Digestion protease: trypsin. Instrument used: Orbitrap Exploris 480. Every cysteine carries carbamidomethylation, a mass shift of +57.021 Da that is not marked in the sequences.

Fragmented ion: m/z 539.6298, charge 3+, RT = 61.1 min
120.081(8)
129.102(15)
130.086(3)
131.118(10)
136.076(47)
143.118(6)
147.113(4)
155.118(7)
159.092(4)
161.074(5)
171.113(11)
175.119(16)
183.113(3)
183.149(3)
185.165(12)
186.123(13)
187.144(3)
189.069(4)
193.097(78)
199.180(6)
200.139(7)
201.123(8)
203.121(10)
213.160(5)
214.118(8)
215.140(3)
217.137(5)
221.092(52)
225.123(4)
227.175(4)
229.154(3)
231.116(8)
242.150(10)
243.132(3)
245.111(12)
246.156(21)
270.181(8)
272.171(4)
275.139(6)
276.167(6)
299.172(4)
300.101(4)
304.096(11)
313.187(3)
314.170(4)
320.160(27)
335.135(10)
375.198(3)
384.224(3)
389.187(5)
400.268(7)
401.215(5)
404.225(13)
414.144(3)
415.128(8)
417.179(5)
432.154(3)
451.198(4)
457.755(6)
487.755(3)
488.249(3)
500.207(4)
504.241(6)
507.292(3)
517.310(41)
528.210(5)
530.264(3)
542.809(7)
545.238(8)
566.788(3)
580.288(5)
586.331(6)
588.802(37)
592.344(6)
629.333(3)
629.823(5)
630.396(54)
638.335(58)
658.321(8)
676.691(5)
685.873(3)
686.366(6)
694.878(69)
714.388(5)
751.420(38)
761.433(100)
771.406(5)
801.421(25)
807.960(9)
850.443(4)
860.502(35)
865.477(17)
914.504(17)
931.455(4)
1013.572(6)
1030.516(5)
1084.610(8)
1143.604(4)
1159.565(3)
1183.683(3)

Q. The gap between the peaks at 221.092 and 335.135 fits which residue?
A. The observed gap, 114.043, agrees with the residue mass of asparagine (N), 114.043.

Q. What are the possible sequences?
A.
- GYNVVAVISQADKPR, probability 99%

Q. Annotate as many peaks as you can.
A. 136.076 Y immonium; 175.119 y(1); 193.097 a(2); 221.092 b(2); 270.181 VVA internal; 272.171 y(2); 313.187 NVV internal; 335.135 b(3); 384.224 NVVA internal; 400.268 y(3); 401.215 y(7)^2+; 417.179 b(4)-17; 457.755 y(8)^2+; 507.292 y(9)^2+; 542.809 y(10)^2+; 586.331 y(5); 592.344 y(11)^2+; 714.388 y(6); 801.421 y(7); 914.504 y(8); 1013.572 y(9); 1084.610 y(10); 1183.683 y(11)

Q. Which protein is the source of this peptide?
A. Methionyl-tRNA formyltransferase (fmt, H9UD23), residues 32 to 46.

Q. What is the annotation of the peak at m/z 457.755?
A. You are looking at y(8)^2+ at m/z 457.755, which corresponds to the last 8 residues (ISQADKPR), charge 2+.

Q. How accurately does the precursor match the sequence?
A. Expected m/z 539.6300; deviation -0.4 ppm.